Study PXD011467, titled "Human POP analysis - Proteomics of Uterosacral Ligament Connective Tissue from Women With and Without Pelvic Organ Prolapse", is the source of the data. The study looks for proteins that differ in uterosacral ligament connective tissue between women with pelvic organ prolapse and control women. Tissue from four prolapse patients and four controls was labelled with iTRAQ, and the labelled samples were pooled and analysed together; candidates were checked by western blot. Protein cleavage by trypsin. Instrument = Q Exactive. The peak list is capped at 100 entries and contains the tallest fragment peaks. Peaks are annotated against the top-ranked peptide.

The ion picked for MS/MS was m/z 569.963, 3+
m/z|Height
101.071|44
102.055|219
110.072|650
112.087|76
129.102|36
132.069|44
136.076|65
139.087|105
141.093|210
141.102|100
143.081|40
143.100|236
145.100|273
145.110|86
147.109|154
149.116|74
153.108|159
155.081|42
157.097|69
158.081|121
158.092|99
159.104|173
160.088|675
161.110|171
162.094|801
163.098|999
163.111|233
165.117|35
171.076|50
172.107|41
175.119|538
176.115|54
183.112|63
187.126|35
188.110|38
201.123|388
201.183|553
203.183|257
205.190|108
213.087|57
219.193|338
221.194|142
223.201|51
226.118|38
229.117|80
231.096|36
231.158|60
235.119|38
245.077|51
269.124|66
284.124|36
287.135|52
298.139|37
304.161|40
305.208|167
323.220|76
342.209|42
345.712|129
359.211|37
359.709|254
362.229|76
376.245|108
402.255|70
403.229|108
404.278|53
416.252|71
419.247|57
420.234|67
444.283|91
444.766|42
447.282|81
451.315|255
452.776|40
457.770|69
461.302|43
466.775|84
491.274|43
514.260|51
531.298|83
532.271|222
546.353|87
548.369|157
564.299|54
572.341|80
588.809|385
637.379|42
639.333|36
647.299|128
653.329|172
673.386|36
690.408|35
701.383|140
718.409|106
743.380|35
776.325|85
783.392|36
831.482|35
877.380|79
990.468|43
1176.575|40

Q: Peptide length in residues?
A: 12 residues long.

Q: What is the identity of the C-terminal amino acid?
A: R (arginine).

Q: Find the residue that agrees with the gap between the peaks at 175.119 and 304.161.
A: The gap comes to 129.042. The residue that fits is glutamate (E), residue mass 129.043.

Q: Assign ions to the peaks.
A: y1 +R = 175.119 | y2 +E = 304.161 | y3 +V = 403.229 | y4 +E = 532.271 | y5 +D = 647.299 | y7 +TE = 877.380 | y8 +L = 990.468 | b1^2 +[iTRAQ8plex]-R = 231.158 | b4 +AGE = 718.409 | b4^2 = 359.709 | b5^2 +L = 416.252 | b6^2 +T = 466.775 | b7^2 +E = 531.298 | b8^2 +D = 588.809 | b9^2 +E = 653.329 | y1-NH3 = 158.092 | y2-NH3 = 287.135 | y4-H2O = 514.260 | b3-NH3 = 572.341 | b4-NH3 = 701.383 | b6-H2O^2 = 457.770 | imm. E = 102.055 | imm. R-NH3 = 112.087

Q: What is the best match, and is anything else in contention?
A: [iTRAQ8plex]-RAGELTEDEVER
Probability correct: 99%

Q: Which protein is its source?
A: Small ribosomal subunit protein uS13 (RPS18, P62269), residues 55 to 66.

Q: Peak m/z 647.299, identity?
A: m/z 647.299 is assigned as y5, that is, the last 5 residues (DEVER), charge 1+.

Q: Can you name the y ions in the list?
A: y1, y2, y3, y4, y5, y7 and y8.

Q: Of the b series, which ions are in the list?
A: b1, b4, b5, b6, b7, b8 and b9.